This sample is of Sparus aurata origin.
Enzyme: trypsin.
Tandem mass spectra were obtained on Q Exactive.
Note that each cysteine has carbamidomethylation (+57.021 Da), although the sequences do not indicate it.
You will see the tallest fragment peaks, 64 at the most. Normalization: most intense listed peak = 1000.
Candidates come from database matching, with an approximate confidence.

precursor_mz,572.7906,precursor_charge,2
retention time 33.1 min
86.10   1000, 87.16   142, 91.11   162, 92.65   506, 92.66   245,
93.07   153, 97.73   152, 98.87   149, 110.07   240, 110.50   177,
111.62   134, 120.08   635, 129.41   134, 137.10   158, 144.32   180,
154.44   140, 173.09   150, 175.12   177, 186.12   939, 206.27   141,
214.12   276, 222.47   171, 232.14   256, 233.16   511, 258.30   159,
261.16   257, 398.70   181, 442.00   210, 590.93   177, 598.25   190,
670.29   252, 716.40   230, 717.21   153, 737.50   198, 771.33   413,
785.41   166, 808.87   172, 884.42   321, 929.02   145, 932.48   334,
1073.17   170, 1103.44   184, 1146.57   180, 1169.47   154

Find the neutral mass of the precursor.
In daltons, 1143.567, from (m/z − 1.00728) × 2.

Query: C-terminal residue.
Arginine (R).

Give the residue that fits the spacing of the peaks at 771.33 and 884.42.
The interval measures 113.09 and matches leucine or isoleucine (L/I), residue mass 113.08.

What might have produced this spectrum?
FIITAHDDGR
Confidence: almost certain

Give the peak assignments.
86.10 is Imm-L/I, 120.08 is Imm-F, 233.16 is a2, 771.33 is y7, 884.42 is y8, 261.16 is b2, 232.14 is y2, 670.29 is y6, 110.07 is Imm-H, 175.12 is y1

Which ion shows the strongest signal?
That peak, m/z 86.10, is Imm-L/I: the immonium ion of leucine or isoleucine.